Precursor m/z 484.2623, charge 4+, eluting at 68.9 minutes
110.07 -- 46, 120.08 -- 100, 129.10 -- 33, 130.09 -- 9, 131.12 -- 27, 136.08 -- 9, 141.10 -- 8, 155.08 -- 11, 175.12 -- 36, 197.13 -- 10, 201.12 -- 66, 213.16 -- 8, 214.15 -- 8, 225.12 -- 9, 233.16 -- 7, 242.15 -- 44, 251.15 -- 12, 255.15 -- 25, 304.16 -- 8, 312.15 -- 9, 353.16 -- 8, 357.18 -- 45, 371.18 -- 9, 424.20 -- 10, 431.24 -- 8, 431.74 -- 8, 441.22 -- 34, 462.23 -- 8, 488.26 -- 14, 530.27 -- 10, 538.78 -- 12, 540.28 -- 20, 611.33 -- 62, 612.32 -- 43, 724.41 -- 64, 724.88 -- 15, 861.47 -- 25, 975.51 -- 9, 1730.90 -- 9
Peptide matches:
1. LQDIQLFTNHLAVHER	very high, 99%
PTMs: none
Elemental formula: C86H136N26O25
Theoretical neutral mass: 1933.0170 Da
Error: +1.6 ppm
Explained intensity: 71%
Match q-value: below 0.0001
Precursor neutral mass: 1933.020 Da
Peak labels: 175.12 y(1)+, 304.16 y(2)+, 441.22 y(3)+, 540.28 y(4)+, 611.33 y(5)+, 724.41 y(6)+, 861.47 y(7)+, 431.24 y(7)++, 975.51 y(8)+, 488.26 y(8)++, 538.78 y(9)++, 612.32 y(10)++, 242.15 b(2)+, 357.18 b(3)+, 424.20 y(3)-NH3+, 530.27 y(9)-NH3++, 225.12 b(2)-NH3+, 214.15 a(2)+, 251.15 internal HL, 353.16 internal TNH, 110.07 imm(H), 120.08 imm(F), 431.74 y(7)++ iso1

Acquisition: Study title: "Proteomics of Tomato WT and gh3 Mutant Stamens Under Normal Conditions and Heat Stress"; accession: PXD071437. Sample: Solanum lycopersicum. The sample: strain: Micro-Tom; material: stamens from 10 mm floral buds. Proteolysis: trypsin. Note that the instrument was Q Exactive.